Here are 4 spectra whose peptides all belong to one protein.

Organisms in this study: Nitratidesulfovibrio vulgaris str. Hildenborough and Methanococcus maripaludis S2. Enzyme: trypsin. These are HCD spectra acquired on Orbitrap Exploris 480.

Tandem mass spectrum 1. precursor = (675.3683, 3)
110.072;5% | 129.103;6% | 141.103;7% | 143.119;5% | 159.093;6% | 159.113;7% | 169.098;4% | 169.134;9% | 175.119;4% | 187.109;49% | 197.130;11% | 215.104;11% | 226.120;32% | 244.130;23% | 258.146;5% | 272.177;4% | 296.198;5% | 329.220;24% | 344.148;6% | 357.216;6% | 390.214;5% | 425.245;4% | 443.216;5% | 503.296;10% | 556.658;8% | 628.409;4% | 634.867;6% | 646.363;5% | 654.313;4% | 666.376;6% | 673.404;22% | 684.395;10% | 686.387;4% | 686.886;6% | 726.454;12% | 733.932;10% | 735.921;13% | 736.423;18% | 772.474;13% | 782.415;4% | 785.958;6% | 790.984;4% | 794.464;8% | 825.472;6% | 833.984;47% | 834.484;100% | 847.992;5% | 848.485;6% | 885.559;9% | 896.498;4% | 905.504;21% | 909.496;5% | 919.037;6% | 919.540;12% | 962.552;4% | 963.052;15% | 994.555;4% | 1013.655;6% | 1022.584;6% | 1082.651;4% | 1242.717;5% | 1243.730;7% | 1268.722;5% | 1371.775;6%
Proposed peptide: DVDDLVVFVLDKPRHEK (prob. 99%)
Labelled peaks:
110.072;5% Imm-H | 129.103;6% y(1)-H2O+ | 141.103;7% ? | 143.119;5% ? | 159.093;6% ? | 159.113;7% ? | 169.098;4% ? | 169.134;9% ? | 175.119;4% ? | 187.109;49% a(2)+ | 197.130;11% ? | 215.104;11% b(2)+ | 226.120;32% ? | 244.130;23% ? | 258.146;5% y(2)-H2O+ | 272.177;4% ? | 296.198;5% ? | 329.220;24% ? | 344.148;6% internal-DDL | 357.216;6% ? | 390.214;5% ? | 425.245;4% ? | 443.216;5% internal-VDDL | 503.296;10% ? | 556.658;8% ? | 628.409;4% ? | 634.867;6% y(10)++ | 646.363;5% ? | 654.313;4% ? | 666.376;6% y(5)+ | 673.404;22% ? | 684.395;10% y(11)++ | 686.387;4% ? | 686.886;6% ? | 726.454;12% ? | 733.932;10% y(12)++ | 735.921;13% ? | 736.423;18% ? | 772.474;13% ? | 782.415;4% ? | 785.958;6% ? | 790.984;4% ? | 794.464;8% y(6)+ | 825.472;6% ? | 833.984;47% ? | 834.484;100% ? | 847.992;5% y(14)++ | 848.485;6% ? | 885.559;9% ? | 896.498;4% y(15)-H2O++ | 905.504;21% y(15)++ | 909.496;5% y(7)+ | 919.037;6% ? | 919.540;12% ? | 962.552;4% ? | 963.052;15% ? | 994.555;4% ? | 1013.655;6% ? | 1022.584;6% y(8)+ | 1082.651;4% ? | 1242.717;5% ? | 1243.730;7% ? | 1268.722;5% y(10)+ | 1371.775;6% ?
Probably mixed in: VSGLPVVENDKLVGILTNR (3+, m/z 675.06): 175.119 [y(1)+], 244.130 [b(3)+], 357.216 [b(4)+], 390.214 [y(3)+], 503.296 [y(4)+], 673.404 [y(6)+], 772.474 [y(7)+], 885.559 [y(8)+], 1013.655 [y(9)+], 1371.775 [y(12)+]

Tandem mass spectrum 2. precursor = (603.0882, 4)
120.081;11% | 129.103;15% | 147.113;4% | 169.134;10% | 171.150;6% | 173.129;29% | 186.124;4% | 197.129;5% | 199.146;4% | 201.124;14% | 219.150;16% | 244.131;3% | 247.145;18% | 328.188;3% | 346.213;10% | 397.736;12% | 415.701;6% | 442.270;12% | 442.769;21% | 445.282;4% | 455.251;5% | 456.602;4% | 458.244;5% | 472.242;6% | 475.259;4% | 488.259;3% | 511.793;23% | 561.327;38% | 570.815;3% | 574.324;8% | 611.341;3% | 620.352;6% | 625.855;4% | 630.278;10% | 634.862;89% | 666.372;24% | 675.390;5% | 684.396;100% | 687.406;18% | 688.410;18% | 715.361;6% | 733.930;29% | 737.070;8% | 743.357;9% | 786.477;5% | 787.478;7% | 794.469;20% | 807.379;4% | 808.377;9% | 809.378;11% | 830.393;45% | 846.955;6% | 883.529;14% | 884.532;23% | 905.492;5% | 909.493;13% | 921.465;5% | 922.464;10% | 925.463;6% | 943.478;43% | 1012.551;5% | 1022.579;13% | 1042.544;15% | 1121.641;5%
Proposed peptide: SLGKDVDDLVVFVLDKPRHEK (prob. 99%)
Labelled peaks:
120.081;11% Imm-F | 129.103;15% y(1)-H2O+ | 147.113;4% y(1)+ | 169.134;10% ? | 171.150;6% internal-VV-CO | 173.129;29% a(2)+ | 186.124;4% internal-GK | 197.129;5% ? | 199.146;4% internal-VV | 201.124;14% b(2)+ | 219.150;16% internal-VF-CO | 244.131;3% internal-KD | 247.145;18% internal-VF | 328.188;3% internal-DLV | 346.213;10% internal-VVF | 397.736;12% y(6)++ | 415.701;6% b(8)++ | 442.270;12% ? | 442.769;21% ? | 445.282;4% ? | 455.251;5% y(7)++ | 456.602;4% y(11)+++ | 458.244;5% ? | 472.242;6% b(9)++ | 475.259;4% internal-FVLD | 488.259;3% ? | 511.793;23% y(8)++ | 561.327;38% y(9)++ | 570.815;3% ? | 574.324;8% ? | 611.341;3% ? | 620.352;6% ? | 625.855;4% y(10)-H2O++ | 630.278;10% ? | 634.862;89% y(10)++ | 666.372;24% y(5)+ | 675.390;5% y(11)-H2O++ | 684.396;100% y(11)++ | 687.406;18% ? | 688.410;18% ? | 715.361;6% b(7)+ | 733.930;29% y(12)++ | 737.070;8% y(19)+++ | 743.357;9% ? | 786.477;5% ? | 787.478;7% ? | 794.469;20% y(6)+ | 807.379;4% ? | 808.377;9% ? | 809.378;11% ? | 830.393;45% b(8)+ | 846.955;6% ? | 883.529;14% ? | 884.532;23% ? | 905.492;5% y(15)++ | 909.493;13% y(7)+ | 921.465;5% ? | 922.464;10% ? | 925.463;6% b(9)-H2O+ | 943.478;43% b(9)+ | 1012.551;5% y(17)++ | 1022.579;13% y(8)+ | 1042.544;15% b(10)+ | 1121.641;5% y(9)+
Probably mixed in: ISTMKDMLPVLEQVAK (3+, m/z 601.67): 445.282 [y(4)+], 574.324 [y(5)+], 687.406 [y(6)+], 786.477 [y(7)+], 807.379 [b(7)+], 883.529 [y(8)+]

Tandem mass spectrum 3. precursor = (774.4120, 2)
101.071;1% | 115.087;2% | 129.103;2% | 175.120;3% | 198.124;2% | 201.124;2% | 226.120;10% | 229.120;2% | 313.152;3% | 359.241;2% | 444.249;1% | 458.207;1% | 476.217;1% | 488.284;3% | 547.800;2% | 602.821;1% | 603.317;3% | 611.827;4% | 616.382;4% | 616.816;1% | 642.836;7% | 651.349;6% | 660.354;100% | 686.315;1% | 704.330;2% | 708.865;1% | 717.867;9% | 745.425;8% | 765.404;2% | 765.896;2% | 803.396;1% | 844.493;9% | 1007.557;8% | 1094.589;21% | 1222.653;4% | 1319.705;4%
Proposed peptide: LDPQSYVEKEAIR (prob. 99%)
Labelled peaks:
101.071;1% Imm-Q | 115.087;2% ? | 129.103;2% ? | 175.120;3% y(1)+ | 198.124;2% internal-PQ-CO | 201.124;2% a(2)+ | 226.120;10% internal-PQ | 229.120;2% b(2)+ | 313.152;3% internal-PQS | 359.241;2% y(3)+ | 444.249;1% ? | 458.207;1% ? | 476.217;1% internal-PQSY | 488.284;3% y(4)+ | 547.800;2% y(9)++ | 602.821;1% y(10)-H2O++ | 603.317;3% y(10)-NH3++ | 611.827;4% y(10)++ | 616.382;4% y(5)+ | 616.816;1% ? | 642.836;7% ? | 651.349;6% y(11)-H2O++ | 660.354;100% y(11)++ | 686.315;1% b(6)-H2O+ | 704.330;2% b(6)+ | 708.865;1% y(12)-H2O++ | 717.867;9% y(12)++ | 745.425;8% y(6)+ | 765.404;2% precursor-H2O++ | 765.896;2% precursor-NH3++ | 803.396;1% b(7)+ | 844.493;9% y(7)+ | 1007.557;8% y(8)+ | 1094.589;21% y(9)+ | 1222.653;4% y(10)+ | 1319.705;4% y(11)+

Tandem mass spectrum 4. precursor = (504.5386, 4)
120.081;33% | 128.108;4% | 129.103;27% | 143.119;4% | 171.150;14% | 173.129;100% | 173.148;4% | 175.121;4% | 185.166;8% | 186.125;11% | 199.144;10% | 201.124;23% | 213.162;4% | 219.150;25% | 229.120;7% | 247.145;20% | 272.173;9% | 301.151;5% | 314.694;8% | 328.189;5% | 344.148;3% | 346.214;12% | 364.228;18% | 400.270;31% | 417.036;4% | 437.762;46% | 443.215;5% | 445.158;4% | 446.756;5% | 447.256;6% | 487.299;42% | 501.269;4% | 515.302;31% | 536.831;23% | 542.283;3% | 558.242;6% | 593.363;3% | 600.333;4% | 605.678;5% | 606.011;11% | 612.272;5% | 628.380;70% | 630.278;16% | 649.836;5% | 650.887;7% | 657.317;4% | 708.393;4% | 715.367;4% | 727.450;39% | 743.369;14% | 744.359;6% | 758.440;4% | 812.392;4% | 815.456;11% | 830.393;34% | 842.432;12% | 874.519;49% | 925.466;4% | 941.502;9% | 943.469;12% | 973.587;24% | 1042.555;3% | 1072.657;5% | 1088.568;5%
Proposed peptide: SLGKDVDDLVVFVLDKPR (prob. 99%)
Labelled peaks:
120.081;33% Imm-F | 128.108;4% ? | 129.103;27% ? | 143.119;4% ? | 171.150;14% internal-VV-CO | 173.129;100% a(2)+ | 173.148;4% ? | 175.121;4% y(1)+ | 185.166;8% internal-LV-CO | 186.125;11% internal-GK | 199.144;10% internal-VV | 201.124;23% b(2)+ | 213.162;4% internal-LV | 219.150;25% internal-VF-CO | 229.120;7% internal-DL | 247.145;20% internal-VF | 272.173;9% y(2)+ | 301.151;5% internal-GKD | 314.694;8% y(5)++ | 328.189;5% internal-DLV | 344.148;3% internal-DDL | 346.214;12% internal-VVF | 364.228;18% y(6)++ | 400.270;31% y(3)+ | 417.036;4% ? | 437.762;46% y(7)++ | 443.215;5% internal-VDDL | 445.158;4% internal-DVDD | 446.756;5% ? | 447.256;6% ? | 487.299;42% y(8)++ | 501.269;4% b(5)+ | 515.302;31% y(4)+ | 536.831;23% y(9)++ | 542.283;3% ? | 558.242;6% ? | 593.363;3% ? | 600.333;4% b(6)+ | 605.678;5% y(16)+++ | 606.011;11% y(16)+++ isotope | 612.272;5% ? | 628.380;70% y(5)+ | 630.278;16% ? | 649.836;5% ? | 650.887;7% y(11)++ | 657.317;4% ? | 708.393;4% y(12)++ | 715.367;4% b(7)+ | 727.450;39% y(6)+ | 743.369;14% ? | 744.359;6% ? | 758.440;4% ? | 812.392;4% b(8)-H2O+ | 815.456;11% y(14)++ | 830.393;34% b(8)+ | 842.432;12% ? | 874.519;49% y(7)+ | 925.466;4% b(9)-H2O+ | 941.502;9% ? | 943.469;12% b(9)+ | 973.587;24% y(8)+ | 1042.555;3% b(10)+ | 1072.657;5% y(9)+ | 1088.568;5% ?

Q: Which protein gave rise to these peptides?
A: Fructose-1,6-bisphosphatase (glpX, Q72BU5, Nitratidesulfovibrio vulgaris).

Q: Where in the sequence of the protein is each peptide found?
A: SLGKDVDDLVVFVLDKPR (153-170), SLGKDVDDLVVFVLDKPRHEK (153-173), DVDDLVVFVLDKPRHEK (157-173), LDPQSYVEKEAIR (236-248).

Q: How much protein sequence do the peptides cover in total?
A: 34 of the 327 residues, or 10%.